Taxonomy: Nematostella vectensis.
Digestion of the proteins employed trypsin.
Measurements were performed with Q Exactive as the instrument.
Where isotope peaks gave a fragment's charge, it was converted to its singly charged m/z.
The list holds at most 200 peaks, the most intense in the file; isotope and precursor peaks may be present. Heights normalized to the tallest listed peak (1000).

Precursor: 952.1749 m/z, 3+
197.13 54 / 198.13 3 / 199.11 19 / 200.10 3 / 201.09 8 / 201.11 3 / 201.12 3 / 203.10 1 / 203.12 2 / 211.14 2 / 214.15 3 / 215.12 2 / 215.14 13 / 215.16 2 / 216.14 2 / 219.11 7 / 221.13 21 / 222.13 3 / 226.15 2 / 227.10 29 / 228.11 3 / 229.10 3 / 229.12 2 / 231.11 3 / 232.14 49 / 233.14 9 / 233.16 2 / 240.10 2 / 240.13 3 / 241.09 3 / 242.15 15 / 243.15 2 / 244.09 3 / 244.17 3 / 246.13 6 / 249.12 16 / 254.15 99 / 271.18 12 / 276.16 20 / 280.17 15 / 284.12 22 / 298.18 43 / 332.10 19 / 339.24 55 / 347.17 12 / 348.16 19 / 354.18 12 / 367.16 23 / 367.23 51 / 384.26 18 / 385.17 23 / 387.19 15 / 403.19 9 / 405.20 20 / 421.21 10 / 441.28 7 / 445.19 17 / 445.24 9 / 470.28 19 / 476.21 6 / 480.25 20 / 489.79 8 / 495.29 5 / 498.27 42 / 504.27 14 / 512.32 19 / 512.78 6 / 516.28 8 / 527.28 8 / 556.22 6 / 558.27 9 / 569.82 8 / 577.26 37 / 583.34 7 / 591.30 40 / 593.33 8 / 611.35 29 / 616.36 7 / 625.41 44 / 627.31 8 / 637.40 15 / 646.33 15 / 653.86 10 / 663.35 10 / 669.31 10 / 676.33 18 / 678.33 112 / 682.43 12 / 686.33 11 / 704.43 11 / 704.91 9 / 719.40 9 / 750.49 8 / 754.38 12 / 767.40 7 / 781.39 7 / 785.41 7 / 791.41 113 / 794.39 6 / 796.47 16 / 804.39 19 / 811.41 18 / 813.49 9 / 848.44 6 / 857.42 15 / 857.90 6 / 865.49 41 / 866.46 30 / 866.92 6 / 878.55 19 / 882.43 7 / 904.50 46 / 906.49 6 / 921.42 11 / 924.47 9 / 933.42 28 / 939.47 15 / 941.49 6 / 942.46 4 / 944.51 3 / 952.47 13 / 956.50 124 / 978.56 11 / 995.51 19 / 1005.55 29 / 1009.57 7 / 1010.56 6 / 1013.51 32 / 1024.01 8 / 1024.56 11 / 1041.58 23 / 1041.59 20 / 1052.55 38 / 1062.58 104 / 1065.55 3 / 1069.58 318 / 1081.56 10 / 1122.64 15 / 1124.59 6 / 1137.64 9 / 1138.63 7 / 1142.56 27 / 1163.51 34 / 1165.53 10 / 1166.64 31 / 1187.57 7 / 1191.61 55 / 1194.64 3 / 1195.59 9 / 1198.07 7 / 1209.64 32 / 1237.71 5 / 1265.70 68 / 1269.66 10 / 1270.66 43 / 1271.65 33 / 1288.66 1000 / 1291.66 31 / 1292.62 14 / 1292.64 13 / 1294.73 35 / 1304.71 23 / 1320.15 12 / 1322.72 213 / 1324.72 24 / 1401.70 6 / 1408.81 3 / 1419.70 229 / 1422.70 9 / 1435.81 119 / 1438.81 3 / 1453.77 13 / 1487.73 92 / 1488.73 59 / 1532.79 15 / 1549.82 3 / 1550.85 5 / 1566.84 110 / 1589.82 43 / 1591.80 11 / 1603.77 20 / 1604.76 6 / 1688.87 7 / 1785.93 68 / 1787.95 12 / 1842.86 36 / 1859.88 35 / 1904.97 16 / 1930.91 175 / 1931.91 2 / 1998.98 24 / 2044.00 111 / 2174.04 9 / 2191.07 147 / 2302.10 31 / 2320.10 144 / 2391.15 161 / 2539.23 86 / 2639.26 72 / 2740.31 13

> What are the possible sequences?
KAALQIGNC(cam)LPVGIMPEGTIISSVEEK, 99%

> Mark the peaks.
int. PV 197.13; int. PV M+1 198.13; int. PE-CO 199.11; int. MP-CO 201.11; int. IS 201.12; y3++ 203.10; int. LP 211.14; int. LQ-CO 214.15; int. TI 215.14; int. TI M+1 216.14; int. PE 227.10; int. PE M+1 228.11; int. MP 229.10; int. VE 229.12; int. LQ 242.15; int. LQ M+1 243.15; b3-NH3+ 254.15; b3+ 271.18; y2+ 276.16; int. PEG 284.12; int. GNC(cam) 332.10; b4-NH3+ 367.23; b4+ 384.26; int. PEGT 385.17; y3-H2O+ 387.19; y3+ 405.20; int. IGNC(cam) 445.19; b5-NH3+ 495.29; y4+ 504.27; b5+ 512.32; y5+ 591.30; b6+ 625.41; y6+ 678.33; b7+ 682.43; y7+ 791.41; b8+ 796.47; y8+ 904.50; b9-NH3+ 939.47; b9+ 956.50; y9+ 1005.55; a10+ 1041.59; b10-NH3+ 1052.55; y10+ 1062.58; b10+ 1069.58; b11+ 1166.64; y11+ 1191.61; a12+ 1237.71; b12+ 1265.70; y12-H2O+ 1270.66; y12-H2O+ M+1 1271.65; y12+ 1288.66; a13+ 1294.73; b13-H2O+ 1304.71; b13+ 1322.72; y13-H2O+ 1401.70; y13+ 1419.70; b14+ 1435.81; y14+ 1532.79; b15-NH3+ 1549.82; b15+ 1566.84; y15+ 1589.82; y16+ 1688.87; y17+ 1785.93